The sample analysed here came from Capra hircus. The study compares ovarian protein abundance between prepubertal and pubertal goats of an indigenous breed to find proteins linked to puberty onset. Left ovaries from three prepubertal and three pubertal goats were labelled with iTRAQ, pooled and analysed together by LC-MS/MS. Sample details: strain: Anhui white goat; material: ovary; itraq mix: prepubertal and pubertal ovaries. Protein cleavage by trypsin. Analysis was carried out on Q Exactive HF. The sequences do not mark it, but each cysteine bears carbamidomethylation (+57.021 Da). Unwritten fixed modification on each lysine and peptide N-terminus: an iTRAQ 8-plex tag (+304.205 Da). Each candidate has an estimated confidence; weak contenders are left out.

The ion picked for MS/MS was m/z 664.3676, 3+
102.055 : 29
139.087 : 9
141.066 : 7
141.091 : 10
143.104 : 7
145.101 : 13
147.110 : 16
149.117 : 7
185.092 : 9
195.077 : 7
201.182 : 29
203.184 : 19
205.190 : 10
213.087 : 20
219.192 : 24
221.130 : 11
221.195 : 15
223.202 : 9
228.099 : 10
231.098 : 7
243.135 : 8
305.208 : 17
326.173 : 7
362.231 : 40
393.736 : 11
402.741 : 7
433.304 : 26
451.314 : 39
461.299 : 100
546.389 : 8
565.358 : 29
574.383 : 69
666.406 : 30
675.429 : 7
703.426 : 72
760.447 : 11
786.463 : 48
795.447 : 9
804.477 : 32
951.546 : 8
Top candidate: GVLETFSGTETNK
Estimated confidence: 99%
Lower-ranked matches: none close
Mods: only the fixed ones
Error: -1.1 ppm
Matched intensity: 69%
Bond coverage: 10 of 12
Precursor neutral mass: 1990.081 Da
Interpreted peaks: imm. E (102.055) | int. ET-H2O (213.087) | int. ET (231.098) | int. LE (243.135) | b(1) (362.231) | a(2) (433.304) | y(1) (451.314) | b(2) (461.299) | a(3) (546.389) | y(2) (565.358) | b(3) (574.383) | y(3) (666.406) | a(4) (675.429) | b(4) (703.426) | b(5)-H2O (786.463) | y(4) (795.447) | b(5) (804.477) | b(6) (951.546)